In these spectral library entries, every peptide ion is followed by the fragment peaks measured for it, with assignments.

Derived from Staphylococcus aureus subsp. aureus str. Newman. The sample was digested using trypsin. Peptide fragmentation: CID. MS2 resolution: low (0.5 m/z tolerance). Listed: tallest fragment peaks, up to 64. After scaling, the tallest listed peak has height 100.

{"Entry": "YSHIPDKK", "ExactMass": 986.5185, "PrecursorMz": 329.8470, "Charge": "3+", "Mz": [110.09, 119.00, 129.27, 130.03, 136.02, 138.11, 147.10, 213.10, 223.08, 225.08, 235.21, 237.19, 244.18, 251.13, 257.22, 258.22, 275.16, 291.77, 300.74, 308.63, 309.33, 312.20, 312.96, 314.73, 318.17, 320.53, 321.55, 324.09, 338.17, 341.26, 357.39, 360.19, 369.35, 370.24, 379.79, 388.23, 389.16, 390.31, 395.19, 403.62, 404.32, 412.87, 414.11, 417.56, 418.40, 421.19, 421.91, 430.23, 430.95, 438.19, 463.14, 469.30, 470.39, 473.39, 485.54, 487.29, 488.33, 501.28, 502.22, 550.30, 551.45, 600.39, 713.30, 714.44], "int": [2, 4, 20, 6, 25, 11, 6, 4, 6, 2, 20, 4, 38, 22, 3, 2, 19, 3, 8, 5, 3, 5, 3, 7, 31, 8, 3, 92, 4, 3, 22, 4, 19, 5, 4, 37, 4, 3, 3, 17, 10, 100, 2, 15, 3, 7, 5, 18, 2, 2, 3, 8, 2, 3, 4, 35, 7, 14, 5, 7, 2, 2, 5, 3], "ann": ["Imm-H", "", "", "", "Imm-Y", "y2^2", "y1", "", "", "", "y4-H2O^2", "", "y4^2", "b2", "y2-H2O", "", "y2", "", "y5^2", "", "", "", "", "", "", "", "", "precursor-H2O^3", "", "", "b6^2", "", "y6^2", "", "", "b3", "b3+i", "", "", "", "", "y7^2", "", "", "", "", "", "", "", "", "", "y4-H2O", "y4-H2O+i", "", "", "y4", "y4+i", "b4", "b4+i", "", "", "y5", "b6", ""]}
Certainty: 99%